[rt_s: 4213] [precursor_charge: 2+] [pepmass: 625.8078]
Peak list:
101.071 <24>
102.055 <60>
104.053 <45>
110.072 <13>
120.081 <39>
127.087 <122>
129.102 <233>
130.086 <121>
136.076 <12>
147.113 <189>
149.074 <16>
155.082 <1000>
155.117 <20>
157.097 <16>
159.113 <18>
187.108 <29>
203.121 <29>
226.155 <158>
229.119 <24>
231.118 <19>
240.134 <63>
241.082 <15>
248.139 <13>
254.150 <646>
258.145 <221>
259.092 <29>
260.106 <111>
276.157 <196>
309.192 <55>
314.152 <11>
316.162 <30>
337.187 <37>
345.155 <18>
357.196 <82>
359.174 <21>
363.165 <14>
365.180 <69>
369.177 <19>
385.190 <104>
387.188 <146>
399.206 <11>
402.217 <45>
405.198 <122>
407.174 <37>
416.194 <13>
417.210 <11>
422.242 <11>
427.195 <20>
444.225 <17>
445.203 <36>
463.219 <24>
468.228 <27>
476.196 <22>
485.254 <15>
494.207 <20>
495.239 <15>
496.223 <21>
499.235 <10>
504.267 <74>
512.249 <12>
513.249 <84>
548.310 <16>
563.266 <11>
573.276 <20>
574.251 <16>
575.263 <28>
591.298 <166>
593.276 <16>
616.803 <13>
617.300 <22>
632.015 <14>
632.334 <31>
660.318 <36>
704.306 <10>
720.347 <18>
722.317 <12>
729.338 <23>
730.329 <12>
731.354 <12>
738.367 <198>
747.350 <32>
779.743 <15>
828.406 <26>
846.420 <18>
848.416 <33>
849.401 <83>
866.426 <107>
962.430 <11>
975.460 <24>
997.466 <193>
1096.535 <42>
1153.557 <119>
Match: PGVMQFSVEEK (very strong)
Modifications: none; Precursor error: -0.2 ppm; Backbone bonds with an ion: 10 of 10; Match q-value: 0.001; Protein: 2-oxoglutarate dehydrogenase-like, mitochondrial (Ogdhl, E9Q7L0); Location: 247-257; Organism: Mus musculus; Precursor neutral mass: 1249.601 Da
Marked peaks: 147.113: y1 +K, 276.157: y2 +E, 405.198: y3 +E, 504.267: y4 +V, 591.298: y5 +S, 738.367: y6 +F, 866.426: y7 +Q, 997.466: y8 +M, 499.235: y8++, 1096.535: y9 +V, 1153.557: y10 +G, 155.082: b2 +PG, 254.150: b3 +V, 385.190: b4 +M, 513.249: b5 +Q, 660.318: b6 +F, 747.350: b7 +S, 846.420: b8 +V, 975.460: b9 +E, 129.102: y1-H2O, 130.086: y1-NH3, 258.145: y2-H2O, 387.188: y3-H2O, 848.416: y7-H2O, 849.401: y7-NH3, 495.239: b5-H2O, 496.223: b5-NH3, 729.338: b7-H2O, 730.329: b7-NH3, 828.406: b8-H2O, 127.087: a2, 226.155: a3, 357.196: a4, 485.254: a5, 616.803: parent-H2O++, 617.300: parent-NH3++, 157.097: internal GV, 159.113: internal SV-CO, 187.108: internal SV, 203.121: internal VM-CO, 229.119: internal VE, 231.118: internal VM, 241.082: internal EE-H2O, 259.092: internal EE, 260.106: internal MQ, 345.155: internal QFS-H2O, 359.174: internal VMQ, 363.165: internal QFS, 407.174: internal MQF, 416.194: internal GVMQ, 463.219: internal FSVE, 494.207: internal MQFS, 101.071: immonium Q, 102.055: immonium E, 104.053: immonium M, 120.081: immonium F

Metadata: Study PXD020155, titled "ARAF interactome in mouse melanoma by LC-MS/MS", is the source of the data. The sample is from Mus musculus. Recorded for this sample: strain: NRAS-mutated mouse melanoma cells; material: cultured melanoma cells; medium: HAM F-12 with 10% fetal bovine serum; extract: anti-ARAF immunoprecipitation, on-bead tryptic digest. Proteolytic enzyme: trypsin. Acquisition: HCD on Q Exactive HF-X.